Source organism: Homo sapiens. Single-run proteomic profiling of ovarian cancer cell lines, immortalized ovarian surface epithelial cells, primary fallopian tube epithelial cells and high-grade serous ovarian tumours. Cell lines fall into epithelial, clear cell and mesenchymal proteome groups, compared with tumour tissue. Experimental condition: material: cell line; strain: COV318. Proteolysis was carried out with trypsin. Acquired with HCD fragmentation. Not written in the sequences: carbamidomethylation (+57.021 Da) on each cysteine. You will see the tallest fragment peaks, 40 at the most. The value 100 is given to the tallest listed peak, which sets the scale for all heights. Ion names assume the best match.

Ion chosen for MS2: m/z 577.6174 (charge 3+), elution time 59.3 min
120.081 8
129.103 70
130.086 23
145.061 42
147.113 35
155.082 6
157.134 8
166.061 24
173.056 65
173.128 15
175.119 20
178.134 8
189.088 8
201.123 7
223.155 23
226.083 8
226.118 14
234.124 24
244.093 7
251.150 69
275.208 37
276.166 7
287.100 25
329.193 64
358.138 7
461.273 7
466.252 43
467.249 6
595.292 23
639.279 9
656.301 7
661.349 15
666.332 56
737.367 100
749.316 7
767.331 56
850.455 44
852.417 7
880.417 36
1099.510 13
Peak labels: 175.119 = y1 +R, 329.193 = y3 +PG, 466.252 = y4 +H, 595.292 = y5 +E, 666.332 = y6 +A, 737.367 = y7 +A, 850.455 = y8 +L, 251.150 = b2 +LH, 639.279 = b6, 767.331 = b7 +Q, 880.417 = b8 +L, 749.316 = b7-H2O, 223.155 = a2, 852.417 = a8, 145.061 = int(GD-CO), 155.082 = int(PG), 173.056 = int(GD), 244.093 = int(DQ)
Top hit: LHSEGDQLLAAEHPGR isolated at M+1
Assignment confidence: 90%
Runners-up: none in contention
Calculated monoisotopic mass: 1728.8543 Da
Protein: Periplakin (PPL, O60437)
Organism: Homo sapiens
Precursor neutral mass: 1729.830 Da (M+1 peak)
Residues whose order the peaks leave open: L1-H2, S3-D6, P14-G15